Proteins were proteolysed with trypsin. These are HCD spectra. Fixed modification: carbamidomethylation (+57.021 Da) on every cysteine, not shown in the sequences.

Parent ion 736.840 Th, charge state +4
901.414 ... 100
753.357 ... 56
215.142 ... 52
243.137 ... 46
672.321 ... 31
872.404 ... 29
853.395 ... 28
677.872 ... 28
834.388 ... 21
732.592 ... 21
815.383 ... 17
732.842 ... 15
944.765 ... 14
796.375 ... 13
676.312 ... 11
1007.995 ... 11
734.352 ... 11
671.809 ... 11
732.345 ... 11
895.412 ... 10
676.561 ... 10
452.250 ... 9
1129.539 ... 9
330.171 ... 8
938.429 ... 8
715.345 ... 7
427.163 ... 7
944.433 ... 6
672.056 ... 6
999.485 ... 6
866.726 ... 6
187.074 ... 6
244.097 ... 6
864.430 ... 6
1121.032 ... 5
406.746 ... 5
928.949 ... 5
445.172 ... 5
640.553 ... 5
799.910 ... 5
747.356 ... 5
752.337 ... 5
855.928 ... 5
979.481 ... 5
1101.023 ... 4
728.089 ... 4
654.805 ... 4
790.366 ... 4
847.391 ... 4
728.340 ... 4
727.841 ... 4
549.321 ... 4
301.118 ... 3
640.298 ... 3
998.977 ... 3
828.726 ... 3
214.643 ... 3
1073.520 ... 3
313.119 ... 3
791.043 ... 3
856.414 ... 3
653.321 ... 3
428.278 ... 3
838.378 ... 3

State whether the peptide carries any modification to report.
None to report.

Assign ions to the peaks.
y3 +RPR = 428.278 | y3^2 = 214.643 | y7^2 = 406.746 | y9^2 +RE = 549.321 | y12^2 +GAE = 677.872 | y12^3 = 452.250 | y14^2 +ED = 799.910 | y15^2 +E = 864.430 | y16^2 +E = 928.949 | y17^2 +T = 979.481 | y17^3 = 653.321 | y18^2 +G = 1007.995 | y18^3 = 672.321 | y19^3 +E = 715.345 | y20^2 +G = 1101.023 | y20^3 = 734.352 | y21^2 +G = 1129.539 | y21^3 = 753.357 | y22^3 +E = 796.375 | y23^3 +G = 815.383 | y24^3 +G = 834.388 | y25^3 +G = 853.395 | y26^3 +G = 872.404 | y27^3 +S = 901.414 | y27^4 = 676.312 | y28^3 +E = 944.433 | b2 +LE = 243.137 | b3 +S = 330.171 | y15-NH3^2 = 855.928 | y18-H2O^2 = 998.977 | y18-NH3^2 = 999.485 | y21-NH3^2 = 1121.032 | a2 = 215.142 | p-H2O^4 = 732.345 | p-NH3^4 = 732.592 | int(GE) = 187.074 | int(GGE) = 244.097 | int(GGGE) = 301.118 | y27^4+i = 676.561 | p-NH3^4+i = 732.842 | y28^3+i = 944.765

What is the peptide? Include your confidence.
1. LESGGGGEGGEGTEEEDGAEREAALERPR: 99%